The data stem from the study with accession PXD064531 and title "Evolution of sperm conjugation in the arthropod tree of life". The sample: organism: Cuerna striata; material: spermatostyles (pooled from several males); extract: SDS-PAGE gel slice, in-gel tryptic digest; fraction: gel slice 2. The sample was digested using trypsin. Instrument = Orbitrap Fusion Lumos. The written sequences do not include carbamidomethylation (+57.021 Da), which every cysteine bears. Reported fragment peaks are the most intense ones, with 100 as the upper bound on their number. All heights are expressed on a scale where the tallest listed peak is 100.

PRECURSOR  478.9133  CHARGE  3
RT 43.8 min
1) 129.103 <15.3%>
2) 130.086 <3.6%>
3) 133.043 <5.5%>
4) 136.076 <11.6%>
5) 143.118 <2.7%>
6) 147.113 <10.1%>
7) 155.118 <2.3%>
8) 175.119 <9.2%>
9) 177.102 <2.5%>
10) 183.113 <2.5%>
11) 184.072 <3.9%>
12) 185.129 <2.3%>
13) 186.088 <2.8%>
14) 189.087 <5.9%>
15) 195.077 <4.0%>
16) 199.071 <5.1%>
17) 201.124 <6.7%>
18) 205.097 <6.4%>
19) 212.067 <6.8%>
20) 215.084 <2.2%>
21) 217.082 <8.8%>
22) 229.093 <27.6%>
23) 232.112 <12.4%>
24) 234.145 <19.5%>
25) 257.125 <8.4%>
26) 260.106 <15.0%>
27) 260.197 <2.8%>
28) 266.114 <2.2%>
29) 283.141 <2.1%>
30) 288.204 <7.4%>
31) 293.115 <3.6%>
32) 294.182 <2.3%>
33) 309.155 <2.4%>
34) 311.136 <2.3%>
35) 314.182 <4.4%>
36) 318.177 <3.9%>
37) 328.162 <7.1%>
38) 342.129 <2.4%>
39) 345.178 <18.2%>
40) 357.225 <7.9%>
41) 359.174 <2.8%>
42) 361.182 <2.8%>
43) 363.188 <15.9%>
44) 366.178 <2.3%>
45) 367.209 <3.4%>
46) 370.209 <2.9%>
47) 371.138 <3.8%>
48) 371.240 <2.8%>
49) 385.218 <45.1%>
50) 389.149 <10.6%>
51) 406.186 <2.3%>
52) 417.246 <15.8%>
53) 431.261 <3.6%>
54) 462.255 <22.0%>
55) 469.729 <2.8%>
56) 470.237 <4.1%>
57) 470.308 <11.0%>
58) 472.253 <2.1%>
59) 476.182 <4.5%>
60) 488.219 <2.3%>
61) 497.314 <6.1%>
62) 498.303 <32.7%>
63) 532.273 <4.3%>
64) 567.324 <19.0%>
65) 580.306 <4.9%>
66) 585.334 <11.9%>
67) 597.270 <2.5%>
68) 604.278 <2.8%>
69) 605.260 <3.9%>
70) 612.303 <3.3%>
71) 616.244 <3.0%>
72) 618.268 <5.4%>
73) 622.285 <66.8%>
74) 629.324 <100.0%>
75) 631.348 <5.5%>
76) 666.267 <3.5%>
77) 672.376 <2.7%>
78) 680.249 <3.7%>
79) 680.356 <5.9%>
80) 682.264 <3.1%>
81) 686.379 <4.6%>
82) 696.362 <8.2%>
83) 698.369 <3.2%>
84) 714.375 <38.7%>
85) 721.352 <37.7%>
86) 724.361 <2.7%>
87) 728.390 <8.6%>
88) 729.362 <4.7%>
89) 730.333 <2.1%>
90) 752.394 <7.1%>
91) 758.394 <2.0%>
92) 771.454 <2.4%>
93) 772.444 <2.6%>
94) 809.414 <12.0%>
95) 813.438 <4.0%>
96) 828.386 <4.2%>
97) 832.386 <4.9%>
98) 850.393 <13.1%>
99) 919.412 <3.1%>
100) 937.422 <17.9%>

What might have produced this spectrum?
KGGAAISEVCVESK (high)

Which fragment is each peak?
622.285 [y5] | 385.218 [b5] | 714.375 [b8] | 721.352 [y6] | 498.303 [b6] | 462.255 [y4] | 234.145 [y2] | 567.324 [b7-H2O] | 345.178 [y3-H2O] | 937.422 [y8] | 363.188 [y3] | 129.103 [y1-H2O] | 260.106 [internal VC] | 850.393 [y7] | 232.112 [internal VC-CO] | 585.334 [b7] | 470.308 [a6] | 389.149 [internal EVC] | 147.113 [y1] | 217.082 [internal SE] | 257.125 [internal GGAA] | 696.362 [b8-H2O] | 357.225 [a5] | 201.124 [internal IS] | 189.087 [internal SE-CO] | 133.043 [Imm-C(cam)] | 199.071 [internal SE-H2O] | 832.386 [y7-H2O] | 686.379 [a8] | 476.182 [internal SEVC] | 314.182 [b4] | 813.438 [b9] | 605.260 [y5-NH3] | 371.138 [internal EVC-H2O] | 130.086 [y1-NH3] | 367.209 [b5-H2O] | 919.412 [y8-H2O] | 186.088 [internal GGA] | 361.182 [y6(2+)] | 604.278 [y5-H2O] | 359.174 [internal VCV] | 183.113 [internal IS-H2O] | 185.129 [internal AI] | 488.219 [internal EVCV]

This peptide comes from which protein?
MICOS complex subunit MIC60 (g.31312, A0A1B6F4T9, Cuerna arida), residues 46 to 59; the same sequence is also encoded elsewhere (other genes: 1).

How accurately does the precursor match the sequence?
The theoretical value, m/z 478.9134, yields a relative error of -0.2 ppm.

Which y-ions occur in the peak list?
y1, y2, y3, y4, y5, y6, y7 and y8.